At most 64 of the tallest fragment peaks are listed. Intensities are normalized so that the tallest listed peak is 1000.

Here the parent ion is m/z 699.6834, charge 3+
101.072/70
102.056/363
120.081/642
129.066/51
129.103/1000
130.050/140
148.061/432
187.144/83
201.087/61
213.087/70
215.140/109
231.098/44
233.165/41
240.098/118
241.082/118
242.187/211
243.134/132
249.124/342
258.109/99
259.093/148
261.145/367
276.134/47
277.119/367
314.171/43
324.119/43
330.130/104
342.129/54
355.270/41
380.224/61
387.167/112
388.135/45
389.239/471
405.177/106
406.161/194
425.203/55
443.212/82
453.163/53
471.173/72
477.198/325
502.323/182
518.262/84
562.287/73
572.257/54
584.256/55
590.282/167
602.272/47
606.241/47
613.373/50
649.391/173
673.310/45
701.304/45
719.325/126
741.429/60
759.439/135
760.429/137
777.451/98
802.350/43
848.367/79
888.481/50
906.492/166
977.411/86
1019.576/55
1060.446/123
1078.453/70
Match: FEEAIEEETLEQFLKLE
Match confidence: 99%
Next best: none
PTMs: none
Chemical formula: C95H145N19O34
Calculated mass: 2096.0201 Da
Matched intensity: 80%
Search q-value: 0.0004
Protein match: SH3 domain-binding glutamic acid-rich-like protein (LOC116303176, A0A6P8INB4)
Precursor neutral mass: 2096.028 Da
Stretches of unproven order: F1-E2
Fragment annotation:
101.072	imm. Q
102.056	imm. E
120.081	imm. F
130.050	y1-H2O
148.061	y1
187.144	TL-CO internal
201.087	EA internal
213.087	ET-H2O internal
215.140	TL internal
231.098	ET internal
240.098	EQ-H2O internal
241.082	EE-H2O internal
242.187	LK internal
243.134	y2-H2O
249.124	a2
258.109	EQ internal
259.093	EE internal
261.145	y2
276.134	QF internal
277.119	b2
314.171	EAI internal
330.130	EEA internal
355.270	LKL internal
380.224	y6-H2O++
387.167	EQF-H2O internal
388.135	EEE internal
389.239	y3
405.177	EQF internal
406.161	b3
443.212	EEAI internal
477.198	b4
502.323	y4
518.262	LEQF internal
562.287	a5
590.282	b5
649.391	y5
719.325	b6
759.439	y6-H2O
760.429	y6-NH3
777.451	y6
848.367	b7
888.481	y7-H2O
906.492	y7
977.411	b8
1019.576	y8
1060.446	b9-H2O
1078.453	b9

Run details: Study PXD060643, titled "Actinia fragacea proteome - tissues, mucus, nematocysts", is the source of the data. The sample originates from Actinia fragacea. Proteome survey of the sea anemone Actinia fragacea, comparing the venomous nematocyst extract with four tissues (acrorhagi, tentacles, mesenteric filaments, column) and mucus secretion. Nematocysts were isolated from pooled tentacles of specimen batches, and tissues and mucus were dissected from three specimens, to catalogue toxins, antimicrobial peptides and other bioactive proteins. Conditions of this sample: extract: SDT buffer protein extract, trypsin digest. Protein digestion was performed with trypsin. Note that the data were acquired on Q Exactive HF with HCD fragmentation.